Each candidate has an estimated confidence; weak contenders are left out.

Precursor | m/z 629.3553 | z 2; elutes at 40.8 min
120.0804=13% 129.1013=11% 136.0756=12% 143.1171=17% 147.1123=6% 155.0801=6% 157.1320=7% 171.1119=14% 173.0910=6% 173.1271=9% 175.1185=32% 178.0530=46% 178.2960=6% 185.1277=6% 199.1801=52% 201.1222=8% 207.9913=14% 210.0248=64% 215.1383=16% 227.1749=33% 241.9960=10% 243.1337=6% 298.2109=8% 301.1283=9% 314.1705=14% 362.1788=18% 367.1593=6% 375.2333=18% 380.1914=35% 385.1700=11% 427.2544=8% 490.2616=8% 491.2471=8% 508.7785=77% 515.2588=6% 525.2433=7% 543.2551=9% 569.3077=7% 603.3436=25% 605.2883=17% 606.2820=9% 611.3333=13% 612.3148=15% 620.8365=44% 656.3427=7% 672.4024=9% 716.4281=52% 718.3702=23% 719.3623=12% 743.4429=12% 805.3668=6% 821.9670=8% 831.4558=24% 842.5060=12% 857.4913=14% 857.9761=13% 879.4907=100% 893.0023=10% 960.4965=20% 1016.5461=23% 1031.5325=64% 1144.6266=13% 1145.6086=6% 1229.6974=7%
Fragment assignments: 147.1123 = y1, 491.2471 = y4, 605.2883 = y5, 718.3702 = y6, 831.4558 = y7, 960.4965 = y8, 1031.5325 = y9, 1144.6266 = y10, 227.1749 = b2, 298.2109 = b3, 427.2544 = b4, 129.1013 = y1-H2O, 199.1801 = a2, 620.8365 = prec-NH3++, 314.1705 = internal LAE
Possible sequences:
* LLAELLNENTK - 0.99
Modified residues: none; Precursor mass error: -1.2 ppm; Intensity explained: 29%; Backbone bonds with an ion: 8 of 10; Precursor neutral mass: 1256.696 Da; Order taken from the database: E8-T10

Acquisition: Protease for the digest: trypsin. Run on LTQ Orbitrap Elite, fragmented with HCD.